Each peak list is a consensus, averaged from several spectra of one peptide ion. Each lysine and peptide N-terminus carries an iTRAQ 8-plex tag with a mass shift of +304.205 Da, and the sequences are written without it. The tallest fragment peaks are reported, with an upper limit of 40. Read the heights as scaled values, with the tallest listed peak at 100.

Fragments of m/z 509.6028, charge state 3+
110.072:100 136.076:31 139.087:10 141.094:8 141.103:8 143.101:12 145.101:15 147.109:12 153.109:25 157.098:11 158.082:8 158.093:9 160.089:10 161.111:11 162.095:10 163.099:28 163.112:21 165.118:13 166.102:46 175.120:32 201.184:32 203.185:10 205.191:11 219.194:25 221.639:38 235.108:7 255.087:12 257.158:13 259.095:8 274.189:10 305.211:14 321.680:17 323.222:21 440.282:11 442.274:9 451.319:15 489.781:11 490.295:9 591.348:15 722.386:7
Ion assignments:
  110.072 immonium H
  136.076 immonium Y
  158.093 y1-NH3
  175.120 y1
  221.639 b1++
  257.158 b2++
  305.211 whole tag
  321.680 b3++
  442.274 b1
  490.295 y4
  591.348 y5
  722.386 y6
Best match: HAEYMTTLTR
Reliability: very high
Other possibilities: n/a
PTMs: only the fixed ones
Calculated monoisotopic mass: 1525.7866 Da
Bonds covered: 7 of 9
Protein's organism: Escherichia coli
Residues the ladder does not order: T7-T9

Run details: Species sampled: Escherichia coli. Acquired with HCD fragmentation.